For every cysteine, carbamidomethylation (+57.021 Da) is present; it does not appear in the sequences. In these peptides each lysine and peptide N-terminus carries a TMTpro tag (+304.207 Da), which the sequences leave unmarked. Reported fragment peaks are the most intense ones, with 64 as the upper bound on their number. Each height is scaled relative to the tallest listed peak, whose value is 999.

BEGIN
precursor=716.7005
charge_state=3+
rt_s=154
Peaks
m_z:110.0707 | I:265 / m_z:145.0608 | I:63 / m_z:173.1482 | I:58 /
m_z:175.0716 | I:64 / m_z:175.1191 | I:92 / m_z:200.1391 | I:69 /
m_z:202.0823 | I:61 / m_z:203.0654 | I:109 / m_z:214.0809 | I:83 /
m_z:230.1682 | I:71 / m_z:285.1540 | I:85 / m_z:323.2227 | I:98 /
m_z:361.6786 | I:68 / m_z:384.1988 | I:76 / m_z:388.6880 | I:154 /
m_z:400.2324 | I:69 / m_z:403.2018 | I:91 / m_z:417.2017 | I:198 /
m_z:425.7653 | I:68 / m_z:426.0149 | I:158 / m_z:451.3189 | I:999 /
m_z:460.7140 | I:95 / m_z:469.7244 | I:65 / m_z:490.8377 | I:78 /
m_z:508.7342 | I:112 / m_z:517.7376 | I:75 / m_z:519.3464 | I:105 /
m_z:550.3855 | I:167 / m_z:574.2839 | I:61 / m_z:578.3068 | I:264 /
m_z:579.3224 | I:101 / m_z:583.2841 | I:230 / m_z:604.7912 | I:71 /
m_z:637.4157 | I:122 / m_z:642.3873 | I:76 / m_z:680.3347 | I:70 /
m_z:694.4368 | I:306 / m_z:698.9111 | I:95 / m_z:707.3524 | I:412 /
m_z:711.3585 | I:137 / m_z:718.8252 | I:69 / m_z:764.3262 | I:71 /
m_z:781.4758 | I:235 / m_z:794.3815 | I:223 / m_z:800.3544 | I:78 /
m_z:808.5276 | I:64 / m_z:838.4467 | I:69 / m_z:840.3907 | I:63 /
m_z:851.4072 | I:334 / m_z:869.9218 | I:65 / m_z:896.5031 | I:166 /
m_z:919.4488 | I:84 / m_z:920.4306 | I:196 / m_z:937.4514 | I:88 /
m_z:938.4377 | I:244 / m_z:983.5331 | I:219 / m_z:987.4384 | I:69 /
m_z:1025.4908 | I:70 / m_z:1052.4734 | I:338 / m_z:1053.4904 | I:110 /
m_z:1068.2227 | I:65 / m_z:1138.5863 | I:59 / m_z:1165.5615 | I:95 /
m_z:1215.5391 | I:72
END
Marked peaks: 145.0608 = int(SG), 175.0716 = int(SD-CO), 202.0823 = int(SN), 203.0654 = int(SD), 451.3189 = y1, 550.3855 = y2, 578.3068 = b3, 637.4157 = y3, 694.4368 = y4, 707.3524 = b4, 781.4758 = y5, 794.3815 = b5, 851.4072 = b6, 896.5031 = y6, 920.4306 = b7-H2O, 938.4377 = b7, 983.5331 = y7, 1052.4734 = b8, 1165.5615 = b9
Match: TGN[Deamidated]ESGSNLSDSGSVK (95%)
Modified residues: deamidation on N3; Backbone bonds with an ion: 13 of 15; Protein match: CAP-Gly domain-containing linker protein 2 (CLIP2, Q9UDT6); Position in protein: 198-213; Protein's organism: Homo sapiens; Order taken from the database: T1-N3

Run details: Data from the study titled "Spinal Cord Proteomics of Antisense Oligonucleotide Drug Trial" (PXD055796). The sample was taken from Homo sapiens. Conditions of this sample: run type: fraction series; material: spinal cord tissue; extract: high-pH reversed-phase peptide fraction; fraction: 49. Digestion was done with trypsin. MS instrument: Orbitrap Astral | fragmentation: HCD.